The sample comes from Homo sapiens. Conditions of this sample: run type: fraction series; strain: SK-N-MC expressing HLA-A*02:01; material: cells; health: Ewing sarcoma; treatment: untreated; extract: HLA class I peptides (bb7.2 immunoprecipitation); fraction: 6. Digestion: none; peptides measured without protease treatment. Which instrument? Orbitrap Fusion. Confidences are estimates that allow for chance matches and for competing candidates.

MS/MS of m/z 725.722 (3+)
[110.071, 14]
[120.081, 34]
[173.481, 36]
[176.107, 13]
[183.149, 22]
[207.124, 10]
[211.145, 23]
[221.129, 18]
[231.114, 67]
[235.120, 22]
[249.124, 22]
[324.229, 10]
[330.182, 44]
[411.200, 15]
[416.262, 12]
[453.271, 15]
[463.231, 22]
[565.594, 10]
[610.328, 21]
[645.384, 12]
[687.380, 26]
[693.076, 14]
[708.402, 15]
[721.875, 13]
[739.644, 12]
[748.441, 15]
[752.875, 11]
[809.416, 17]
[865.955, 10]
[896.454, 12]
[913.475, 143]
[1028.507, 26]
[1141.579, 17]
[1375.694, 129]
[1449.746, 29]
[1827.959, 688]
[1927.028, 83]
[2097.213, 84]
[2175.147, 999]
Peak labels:
  416.262 y3
  687.380 y6
  913.475 y8
  1028.507 y9
  1141.579 y10
  1375.694 y12
  752.875 y13^2+
  809.416 y14^2+
  865.955 y15^2+
  1827.959 y16
  1927.028 y17
  249.124 b2
  896.454 y8-17
  231.114 b2-18
  330.182 b3-18
  221.129 a2
  2175.147 p
  183.149 int(PL-28)
  207.124 int(PH-28)
  211.145 int(PL)
  235.120 int(PH)
  324.229 int(PLL)
  453.271 int(PLLE)
  463.231 int(PHLD)
  110.071 immonium H
  120.081 immonium F
First choice: FTVPLLEPHLDPEAAEQIR
Probability: 99%
Mods: none | Monoisotopic mass: 2174.1372 Da | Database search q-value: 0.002 | From protein: Protein phosphatase 1 regulatory subunit 1A (PPP1R1A, Q13522) | Protein's organism: Homo sapiens | Precursor neutral mass: 2174.144 Da